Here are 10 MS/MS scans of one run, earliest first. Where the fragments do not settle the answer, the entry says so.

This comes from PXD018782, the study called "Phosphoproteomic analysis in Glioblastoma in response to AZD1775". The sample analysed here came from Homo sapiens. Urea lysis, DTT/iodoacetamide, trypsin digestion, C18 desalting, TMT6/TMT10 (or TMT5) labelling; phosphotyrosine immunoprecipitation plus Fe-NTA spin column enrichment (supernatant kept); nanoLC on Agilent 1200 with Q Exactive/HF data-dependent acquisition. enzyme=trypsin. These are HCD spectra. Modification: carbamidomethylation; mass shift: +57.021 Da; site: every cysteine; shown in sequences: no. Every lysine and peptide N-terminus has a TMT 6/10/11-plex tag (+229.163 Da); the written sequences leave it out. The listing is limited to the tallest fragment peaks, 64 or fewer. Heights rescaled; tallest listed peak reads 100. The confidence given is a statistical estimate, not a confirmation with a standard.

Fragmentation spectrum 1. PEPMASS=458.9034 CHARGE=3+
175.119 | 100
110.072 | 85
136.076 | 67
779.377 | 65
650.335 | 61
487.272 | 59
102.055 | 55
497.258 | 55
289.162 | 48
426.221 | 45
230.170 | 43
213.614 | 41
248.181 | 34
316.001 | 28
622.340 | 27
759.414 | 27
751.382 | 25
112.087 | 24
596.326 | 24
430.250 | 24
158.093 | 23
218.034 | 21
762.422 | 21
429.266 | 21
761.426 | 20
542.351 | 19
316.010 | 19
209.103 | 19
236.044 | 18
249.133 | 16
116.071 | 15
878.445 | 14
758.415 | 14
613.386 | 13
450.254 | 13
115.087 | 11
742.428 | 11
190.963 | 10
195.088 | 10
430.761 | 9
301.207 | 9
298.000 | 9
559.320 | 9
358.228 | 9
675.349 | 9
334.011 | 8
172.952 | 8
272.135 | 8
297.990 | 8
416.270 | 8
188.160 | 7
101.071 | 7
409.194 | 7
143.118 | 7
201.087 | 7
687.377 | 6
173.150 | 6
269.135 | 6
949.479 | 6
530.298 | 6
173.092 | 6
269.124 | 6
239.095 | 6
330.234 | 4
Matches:
1) AEGYEVAHGGR | 0.99
Precursor error: -0.5 ppm
Bond coverage: 9 of 10
From protein: Serine/threonine-protein phosphatase 5 (PPP5C, P53041)
Location: 431-441
Neutral mass: 1373.688 Da
Fragment matches: imm E (102.055) | imm H (110.072) | imm R-NH3 (112.087) | imm Y (136.076) | y1-NH3 (158.093) | y1 (175.119) | int. HG (195.088) | int. AH (209.103) | y4++ (213.614) | whole tag (230.170) | y5++ (249.133) | y3-NH3 (272.135) | y3 (289.162) | b1 (301.207) | y4-NH3 (409.194) | y4 (426.221) | b2 (430.250) | b3 (487.272) | y5 (497.258) | y6 (596.326) | a4 (622.340) | b4 (650.335) | a5 (751.382) | b5 (779.377) | b6 (878.445) | b7 (949.479)

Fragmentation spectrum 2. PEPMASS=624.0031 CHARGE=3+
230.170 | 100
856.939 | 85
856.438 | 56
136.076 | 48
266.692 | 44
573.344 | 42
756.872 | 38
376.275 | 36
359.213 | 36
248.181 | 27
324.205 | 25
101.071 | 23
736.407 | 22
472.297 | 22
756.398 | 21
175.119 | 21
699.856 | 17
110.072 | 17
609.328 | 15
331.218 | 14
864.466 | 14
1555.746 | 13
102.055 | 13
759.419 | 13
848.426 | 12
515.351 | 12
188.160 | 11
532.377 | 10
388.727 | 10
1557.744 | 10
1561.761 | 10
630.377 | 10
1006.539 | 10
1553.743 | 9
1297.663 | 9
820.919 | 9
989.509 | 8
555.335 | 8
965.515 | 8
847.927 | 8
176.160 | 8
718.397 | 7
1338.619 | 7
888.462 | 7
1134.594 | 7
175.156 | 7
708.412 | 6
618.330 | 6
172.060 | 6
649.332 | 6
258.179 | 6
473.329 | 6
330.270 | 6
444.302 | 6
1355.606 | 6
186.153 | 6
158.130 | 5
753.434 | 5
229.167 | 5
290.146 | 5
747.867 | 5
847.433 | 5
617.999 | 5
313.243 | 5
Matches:
1) ELTYQTEEDRK | 0.99
Precursor error: -0.6 ppm
Bond coverage: 10 of 10
Neutral mass: 1868.987 Da
Fragment matches: imm Q (101.071) | imm E (102.055) | imm Y (136.076) | whole tag (230.170) | y2-NH3++ (258.179) | y2++ (266.692) | y3++ (324.205) | a1 (331.218) | b1 (359.213) | y1 (376.275) | y4++ (388.727) | a2 (444.302) | b2 (472.297) | y2-NH3 (515.351) | y2 (532.377) | b3-H2O (555.335) | b3 (573.344) | p-H2O+++ (617.999) | p-NH3+++ (618.330) | y3-NH3 (630.377) | y8++ (649.332) | y9++ (699.856) | a4 (708.412) | b4-H2O (718.397) | b4 (736.407) | b10++ (747.867) | y10++ (756.398) | y4-NH3 (759.419) | b5-NH3 (847.433) | b5 (864.466) | y5-NH3 (888.462) | b6 (965.515) | y6-NH3 (989.509) | y6 (1006.539) | y7 (1134.594) | y8 (1297.663) | b9 (1338.619)

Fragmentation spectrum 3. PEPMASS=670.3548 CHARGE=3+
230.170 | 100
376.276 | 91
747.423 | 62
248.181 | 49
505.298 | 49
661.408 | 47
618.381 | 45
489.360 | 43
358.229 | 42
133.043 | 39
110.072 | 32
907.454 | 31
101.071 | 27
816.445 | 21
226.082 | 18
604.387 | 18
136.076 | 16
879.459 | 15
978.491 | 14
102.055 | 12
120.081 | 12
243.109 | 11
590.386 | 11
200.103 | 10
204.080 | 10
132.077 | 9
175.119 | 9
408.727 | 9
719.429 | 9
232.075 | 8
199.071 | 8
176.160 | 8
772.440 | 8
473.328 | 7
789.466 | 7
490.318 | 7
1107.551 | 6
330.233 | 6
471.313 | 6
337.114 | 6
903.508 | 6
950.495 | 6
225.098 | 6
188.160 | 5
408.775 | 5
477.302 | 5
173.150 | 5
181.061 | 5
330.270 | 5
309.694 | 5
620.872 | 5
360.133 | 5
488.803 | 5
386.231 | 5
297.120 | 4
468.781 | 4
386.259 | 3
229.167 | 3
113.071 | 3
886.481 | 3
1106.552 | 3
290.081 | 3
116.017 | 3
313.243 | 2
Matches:
1) QFLECAQNQGDIK | 0.99
Precursor error: -1.4 ppm
Bond coverage: 12 of 12
Neutral mass: 2008.043 Da
Fragment matches: imm Q (101.071) | imm E (102.055) | imm F (120.081) | imm C(cam) (133.043) | int. AQ (200.103) | int. CA-CO (204.080) | whole tag (230.170) | int. CA (232.075) | int. QN (243.109) | int. EC (290.081) | a1 (330.233) | b1 (358.229) | int. CAQ (360.133) | y1 (376.276) | y5-H2O++ (386.231) | a2 (477.302) | y2 (489.360) | b2 (505.298) | a3 (590.386) | y3 (604.387) | b3 (618.381) | y4 (661.408) | a4 (719.429) | b4 (747.423) | y5-NH3 (772.440) | y5 (789.466) | a5 (879.459) | y6-NH3 (886.481) | y6 (903.508) | b5 (907.454) | a6 (950.495) | b6 (978.491) | b7 (1106.552)

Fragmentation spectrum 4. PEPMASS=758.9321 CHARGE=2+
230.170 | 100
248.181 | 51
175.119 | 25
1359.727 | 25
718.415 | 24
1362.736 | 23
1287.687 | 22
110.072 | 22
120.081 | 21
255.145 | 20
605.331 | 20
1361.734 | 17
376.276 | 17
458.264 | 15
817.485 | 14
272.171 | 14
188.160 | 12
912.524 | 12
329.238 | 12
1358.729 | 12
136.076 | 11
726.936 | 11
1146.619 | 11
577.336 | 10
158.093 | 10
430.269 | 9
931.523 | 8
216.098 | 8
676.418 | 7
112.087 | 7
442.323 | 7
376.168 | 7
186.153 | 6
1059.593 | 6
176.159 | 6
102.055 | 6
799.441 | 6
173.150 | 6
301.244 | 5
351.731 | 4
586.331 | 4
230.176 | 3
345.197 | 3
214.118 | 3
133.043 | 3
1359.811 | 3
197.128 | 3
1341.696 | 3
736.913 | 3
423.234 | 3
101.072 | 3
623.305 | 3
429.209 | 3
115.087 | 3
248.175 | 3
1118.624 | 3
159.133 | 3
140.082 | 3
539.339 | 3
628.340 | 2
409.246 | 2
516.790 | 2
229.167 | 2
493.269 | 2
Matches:
1) PMFIVNTNVPR | 0.99
Precursor error: +4.1 ppm
Bond coverage: 8 of 10
From protein: Macrophage migration inhibitory factor (MIF, P14174)
Location: 2-12
Neutral mass: 1515.850 Da
Fragment matches: imm R-NH3 (112.087) | imm F (120.081) | y1-NH3 (158.093) | y1 (175.119) | whole tag (230.170) | y2-NH3 (255.145) | y2 (272.171) | int. VNTN (429.209) | a2 (430.269) | b2 (458.264) | a3 (577.336) | y5 (586.331) | b3 (605.331) | b4 (718.415) | y7 (799.441) | b5 (817.485) | y8 (912.524) | b6 (931.523) | y9 (1059.593) | a8 (1118.624) | b8 (1146.619)

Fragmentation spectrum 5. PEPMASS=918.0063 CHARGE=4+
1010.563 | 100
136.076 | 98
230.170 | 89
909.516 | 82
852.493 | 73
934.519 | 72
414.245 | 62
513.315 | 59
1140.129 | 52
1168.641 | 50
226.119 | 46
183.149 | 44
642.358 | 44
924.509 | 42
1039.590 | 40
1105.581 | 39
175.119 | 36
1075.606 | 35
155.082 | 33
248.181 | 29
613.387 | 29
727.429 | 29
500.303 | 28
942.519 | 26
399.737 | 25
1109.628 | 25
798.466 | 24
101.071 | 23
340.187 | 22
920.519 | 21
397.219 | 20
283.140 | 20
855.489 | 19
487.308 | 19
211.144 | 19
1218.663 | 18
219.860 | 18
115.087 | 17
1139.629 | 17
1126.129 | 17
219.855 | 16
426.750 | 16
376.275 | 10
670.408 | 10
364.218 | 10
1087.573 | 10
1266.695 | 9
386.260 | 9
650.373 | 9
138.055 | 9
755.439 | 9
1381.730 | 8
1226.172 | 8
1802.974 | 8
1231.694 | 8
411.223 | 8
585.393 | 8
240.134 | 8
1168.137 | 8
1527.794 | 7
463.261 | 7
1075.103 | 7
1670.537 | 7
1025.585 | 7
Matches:
1) GVNIGGAGSYIYEKPLAEGPQVTGPIEVPAAR | 0.99
Precursor error: -0.5 ppm
Bond coverage: 25 of 31
From protein: Cysteine-rich protein 2 (CRIP2, P52943)
Location: 66-97
Neutral mass: 3667.996 Da
Fragment matches: imm Q (101.071) | imm Y (136.076) | int. GP (155.082) | y1 (175.119) | int. PL-CO (183.149) | int. PL (211.144) | int. PQ (226.119) | whole tag (230.170) | int. PAA (240.134) | int. GPQ (283.140) | int. PIE (340.187) | b2 (386.260) | y4-NH3 (397.219) | int. PLAE (411.223) | y4 (414.245) | y8++ (426.750) | int. EK (487.308) | b3 (500.303) | y5 (513.315) | a4 (585.393) | b4 (613.387) | y6 (642.358) | int. YEK (650.373) | b5 (670.408) | b6 (727.429) | y7 (755.439) | b7 (798.466) | y8 (852.493) | b8 (855.489) | y9 (909.516) | b9-H2O (924.509) | b14++ (934.519) | b9 (942.519) | y10 (1010.563) | b16++ (1039.590) | b17++ (1075.103) | b10-H2O (1087.573) | b10 (1105.581) | y11 (1109.628) | b18++ (1139.629) | b19++ (1168.137) | b11 (1218.663) | y21++ (1226.172) | b12 (1381.730)

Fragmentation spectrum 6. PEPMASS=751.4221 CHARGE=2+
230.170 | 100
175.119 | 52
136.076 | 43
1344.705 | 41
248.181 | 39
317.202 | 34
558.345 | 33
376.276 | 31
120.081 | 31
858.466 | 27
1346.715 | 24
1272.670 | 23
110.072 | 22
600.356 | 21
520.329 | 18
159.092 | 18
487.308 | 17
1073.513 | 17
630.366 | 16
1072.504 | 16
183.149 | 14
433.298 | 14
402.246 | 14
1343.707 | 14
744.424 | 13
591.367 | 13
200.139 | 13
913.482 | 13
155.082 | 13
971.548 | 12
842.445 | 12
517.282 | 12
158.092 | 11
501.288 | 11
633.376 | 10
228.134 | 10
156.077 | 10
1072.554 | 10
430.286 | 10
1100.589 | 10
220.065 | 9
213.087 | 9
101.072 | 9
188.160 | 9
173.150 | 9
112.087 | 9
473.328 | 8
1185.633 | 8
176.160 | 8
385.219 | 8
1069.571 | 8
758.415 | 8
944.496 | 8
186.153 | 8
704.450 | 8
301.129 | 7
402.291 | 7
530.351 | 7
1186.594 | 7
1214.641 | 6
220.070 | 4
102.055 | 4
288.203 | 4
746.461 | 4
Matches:
1) SLGAWNLENLR | 0.99
Precursor error: +3.0 ppm
Bond coverage: 10 of 10
From protein: Nestin (NES, P48681)
Location: 894-904
Neutral mass: 1500.830 Da
Fragment matches: imm E (102.055) | imm R-NH3 (112.087) | y1-NH3 (158.092) | imm W (159.092) | y1 (175.119) | whole tag (230.170) | y2 (288.203) | b1 (317.202) | y3-NH3 (385.219) | y3 (402.246) | a2 (402.291) | b2 (430.286) | b3 (487.308) | a4 (530.351) | b4 (558.345) | b5 (744.424) | y6 (758.415) | b6 (858.466) | y7 (944.496) | b7 (971.548) | y9 (1072.554) | b8 (1100.589) | y10 (1185.633) | b9 (1214.641)

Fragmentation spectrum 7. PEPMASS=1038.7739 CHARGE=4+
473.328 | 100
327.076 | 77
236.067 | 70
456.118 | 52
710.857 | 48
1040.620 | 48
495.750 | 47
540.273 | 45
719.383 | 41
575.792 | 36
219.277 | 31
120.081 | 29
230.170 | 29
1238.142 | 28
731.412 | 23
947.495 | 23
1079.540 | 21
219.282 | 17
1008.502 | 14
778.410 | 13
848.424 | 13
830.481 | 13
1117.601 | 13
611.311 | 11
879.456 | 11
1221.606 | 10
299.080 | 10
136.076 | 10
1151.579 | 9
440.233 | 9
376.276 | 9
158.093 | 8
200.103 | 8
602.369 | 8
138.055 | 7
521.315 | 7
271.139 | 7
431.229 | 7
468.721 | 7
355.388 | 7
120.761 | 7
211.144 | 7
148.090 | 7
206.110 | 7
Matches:
1) ALCGFTEAAAQAAYLVGVSDPNSQAGQQGLVEPTQFAR | 0.60
Neutral mass: 4151.066 Da
Fragment matches: imm F (120.081) | imm Y (136.076) | y1-NH3 (158.093) | whole tag (230.170) | int. AAQ (271.139) | y6 (719.383) | b5 (778.410) | y7 (848.424) | b6 (879.456) | y8 (947.495) | b7 (1008.502) | b8 (1079.540) | y10 (1117.601) | b10 (1221.606)

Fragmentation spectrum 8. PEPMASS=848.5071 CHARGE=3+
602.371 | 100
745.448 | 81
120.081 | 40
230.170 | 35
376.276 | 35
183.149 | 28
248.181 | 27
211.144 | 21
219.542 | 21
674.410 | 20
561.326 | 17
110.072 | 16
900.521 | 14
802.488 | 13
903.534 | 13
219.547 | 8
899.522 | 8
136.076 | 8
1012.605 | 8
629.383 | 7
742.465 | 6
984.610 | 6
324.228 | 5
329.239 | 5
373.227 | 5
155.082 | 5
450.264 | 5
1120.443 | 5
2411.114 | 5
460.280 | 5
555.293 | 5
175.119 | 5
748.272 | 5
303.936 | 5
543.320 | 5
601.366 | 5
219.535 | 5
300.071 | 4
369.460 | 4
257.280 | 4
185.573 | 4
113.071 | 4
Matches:
1) VMTIAPGLFGTPLLTSLPEK | 0.99
Precursor error: +5.7 ppm
Bond coverage: 11 of 19
From protein: 3-hydroxyacyl-CoA dehydrogenase type-2 (HSD17B10, Q99714)
Location: 193-212
Neutral mass: 2542.499 Da
Fragment matches: imm F (120.081) | int. PG (155.082) | int. PL-CO (183.149) | int. PL (211.144) | whole tag (230.170) | int. PLL (324.228) | b1 (329.239) | y1 (376.276) | b2 (460.280) | b3-H2O (543.320) | b3 (561.326) | y3 (602.371) | b4 (674.410) | b5 (745.448) | y5 (802.488) | b7 (899.522) | y6 (903.534) | a8 (984.610) | b8 (1012.605)

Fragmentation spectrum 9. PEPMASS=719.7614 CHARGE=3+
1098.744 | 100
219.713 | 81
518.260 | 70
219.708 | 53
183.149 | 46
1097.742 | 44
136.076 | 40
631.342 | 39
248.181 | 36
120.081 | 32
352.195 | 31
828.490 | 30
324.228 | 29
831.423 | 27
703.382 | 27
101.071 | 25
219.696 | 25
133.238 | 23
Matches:
1) CGAIAEQTPILLLFLLR | 0.90
Precursor error: +1.4 ppm
Bond coverage: 4 of 16
From protein: Leucine-rich PPR motif-containing protein, mitochondrial (LRPPRC, P42704)
Location: 1277-1293
Neutral mass: 2156.262 Da
Fragment matches: imm Q (101.071) | imm F (120.081) | int. PIL (324.228) | b3 (518.260) | b4 (631.342) | b6 (831.423) | y9 (1097.742)

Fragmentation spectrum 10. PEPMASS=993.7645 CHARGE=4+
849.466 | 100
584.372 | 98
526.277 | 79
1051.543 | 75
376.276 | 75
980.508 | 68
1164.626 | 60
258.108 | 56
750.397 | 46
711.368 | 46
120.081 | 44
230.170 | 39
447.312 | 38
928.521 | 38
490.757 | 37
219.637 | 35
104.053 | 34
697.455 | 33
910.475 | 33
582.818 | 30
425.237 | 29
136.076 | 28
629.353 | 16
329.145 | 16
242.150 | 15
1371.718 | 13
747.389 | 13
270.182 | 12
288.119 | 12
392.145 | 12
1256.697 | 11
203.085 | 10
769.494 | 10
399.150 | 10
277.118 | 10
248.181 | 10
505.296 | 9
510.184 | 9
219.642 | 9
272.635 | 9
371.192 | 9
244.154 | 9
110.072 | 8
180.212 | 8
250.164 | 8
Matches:
1) FQSSAVMALQEASEAYLVGLFEDTNLCAIHAK | 0.90
Precursor error: +1.9 ppm
Bond coverage: 13 of 31
From protein: Histone H3.2 (H3C15, Q71DI3)
Location: 85-116
Neutral mass: 3971.029 Da
Fragment matches: imm M (104.053) | imm H (110.072) | imm F (120.081) | imm Y (136.076) | int. MA (203.085) | whole tag (230.170) | int. LQ (242.150) | int. QE (258.108) | int. LVG (270.182) | int. FE (277.118) | int. EAS (288.119) | int. QEA (329.145) | int. LQE (371.192) | y1 (376.276) | int. FED (392.145) | y2 (447.312) | b2 (505.296) | y3 (584.372) | y4 (697.455) | b5 (750.397) | b6 (849.466) | y6 (928.521) | b7 (980.508) | b8 (1051.543) | b9 (1164.626) | y9 (1256.697) | y10 (1371.718)